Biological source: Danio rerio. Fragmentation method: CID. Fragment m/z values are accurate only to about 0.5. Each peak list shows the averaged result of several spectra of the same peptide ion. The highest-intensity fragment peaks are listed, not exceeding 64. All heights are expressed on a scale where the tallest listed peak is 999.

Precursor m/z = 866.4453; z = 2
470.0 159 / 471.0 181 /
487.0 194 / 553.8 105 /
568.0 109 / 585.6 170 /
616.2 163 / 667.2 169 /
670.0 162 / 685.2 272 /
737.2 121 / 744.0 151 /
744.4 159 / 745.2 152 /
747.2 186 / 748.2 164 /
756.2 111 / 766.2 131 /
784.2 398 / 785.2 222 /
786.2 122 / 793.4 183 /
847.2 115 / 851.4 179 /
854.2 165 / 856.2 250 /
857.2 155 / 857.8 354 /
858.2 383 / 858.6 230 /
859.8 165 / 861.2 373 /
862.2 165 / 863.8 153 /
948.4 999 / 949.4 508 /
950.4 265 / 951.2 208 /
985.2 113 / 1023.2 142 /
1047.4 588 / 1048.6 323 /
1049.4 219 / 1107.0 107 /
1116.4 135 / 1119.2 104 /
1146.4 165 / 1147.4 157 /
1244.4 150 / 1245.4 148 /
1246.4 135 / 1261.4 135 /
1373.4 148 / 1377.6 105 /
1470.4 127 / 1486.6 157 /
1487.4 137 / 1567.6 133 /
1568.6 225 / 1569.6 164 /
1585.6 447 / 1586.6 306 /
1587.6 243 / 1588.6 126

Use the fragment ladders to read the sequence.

The uncharged mass of the precursor at m/z 866.4453 (2+) is 1730.876 Da.

y series (read from the C-terminus; start 19.018, water plus a proton):
y(n) 487.0: +468.0 = a stretch of undetermined residues
y(n) 616.2: +129.2 = E
y(n) 747.2: +131.0 = M
y(n) 861.2: +114.0 = N
y(n) 948.4: +87.2 = S
y(n) 1047.4: +99.0 = V
y(n) 1146.4: +99.0 = V
y(n) 1261.4: +115.0 = D
From the last y ion up to MH+: 470.5 = a stretch of undetermined residues

The b ions, taken from the N-terminus, build up from a proton (1.007):
b(n) 471.0: +470.0 = a stretch of undetermined residues
b(n) 685.2: +214.2 = perhaps D + V, or L/I + T (order unknown)
b(n) 784.2: +99.0 = V
b(n) 985.2: +201.0 = perhaps N + S (order unknown)
b(n) 1116.4: +131.2 = M
b(n) 1373.4: +257.0 = perhaps A + W, or E + K/Q, or R + T (order unknown)
b(n) 1486.6: +113.2 = L/I
b(n) 1585.6: +99.0 = V
Step from the last b ion to MH+ less water: 128.3 = K/Q

Between the cleavages of b 1373.4 and y 487.0, by the precursor mass: 127.5 = K/Q

What the steps support is <gap 470.0>DVVSNME(K/Q)LV(K/Q); they leave the rest open. I and L are not distinguished.

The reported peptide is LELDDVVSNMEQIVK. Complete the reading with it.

LELD weighs 470.238, for the gap of 470.0.
Total: 1730.876 Da calculated, 1730.876 Da from the precursor.

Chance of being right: 99%
Peaks accounted for: 948.4 = y8; 1047.4 = y9; 949.4 = y8 M+1; 1585.6 = b14; 784.2 = b7; 858.2 = prec-NH3^2+; 861.2 = y7; 857.8 = prec-H2O^2+; 1048.6 = y9 M+1; 1586.6 = b14 M+1; 685.2 = b6; 1568.6 = b14-NH3; 785.2 = b7 M+1; 487.0 = y4; 747.2 = y6; 471.0 = b4; 667.2 = b6-H2O; 862.2 = y7 M+1; 1146.4 = y10; 1569.6 = b14-NH3 M+1; 616.2 = y5; 1486.6 = b13; 1244.4 = y11-NH3; 1373.4 = b12; 1487.4 = b13 M+1; 1261.4 = y11; 1116.4 = b10; 1567.6 = b14-H2O; 766.2 = b7-H2O; 985.2 = b9; 756.2 = a7; 568.0 = b5-H2O